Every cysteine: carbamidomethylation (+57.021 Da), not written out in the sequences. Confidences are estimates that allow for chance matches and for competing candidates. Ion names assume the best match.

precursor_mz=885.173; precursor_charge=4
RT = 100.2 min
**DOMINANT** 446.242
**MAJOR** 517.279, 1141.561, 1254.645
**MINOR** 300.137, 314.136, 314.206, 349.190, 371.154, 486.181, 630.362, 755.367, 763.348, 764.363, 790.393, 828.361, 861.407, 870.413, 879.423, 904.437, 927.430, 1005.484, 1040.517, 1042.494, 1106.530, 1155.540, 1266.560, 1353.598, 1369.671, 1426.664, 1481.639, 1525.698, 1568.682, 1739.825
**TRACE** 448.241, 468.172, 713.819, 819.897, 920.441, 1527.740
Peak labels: 349.190 = y3+; 446.242 = y4+; 517.279 = y5+; 630.362 = y6+; 790.393 = y7+; 904.437 = y8+; 1005.484 = y9+; 1106.530 = y10+; 1266.560 = y11+; 1353.598 = y12+; 1481.639 = y14+; 1568.682 = y15+; 314.206 = b3+; 1042.494 = b9+; 1141.561 = b10+; 1254.645 = b11+; 1369.671 = b12+; 1527.740 = b14+; 879.423 = b16++; 755.367 = b14-H2O++; 819.897 = b15-H2O++; 1739.825 = b16-H2O+; 870.413 = b16-H2O++; 920.441 = b17-NH3++; 300.137 = internal APM
ID: TIVFNTNHDVLDGTETVISGASCTTNCLAPMAK [near certain]
Modified residues: only the fixed ones
Chemical formula: C148H241N41O53S3
Calculated monoisotopic mass: 3536.6586 Da
Intensity explained: 81%
Protein: Glyceraldehyde-3-phosphate dehydrogenase (gapC, Q8DVV3)
Protein's organism: Streptococcus mutans
Measured neutral mass: 3536.663 Da

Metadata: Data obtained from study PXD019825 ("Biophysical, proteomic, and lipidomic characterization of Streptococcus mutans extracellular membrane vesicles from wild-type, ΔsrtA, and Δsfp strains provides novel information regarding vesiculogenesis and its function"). Sample: Streptococcus mutans serotype C. Experimental condition: material: cytoplasmic membrane; medium: Terleckyj defined medium; genotype: sfp deletion. Protease: trypsin. These spectra were measured on Q Exactive HF.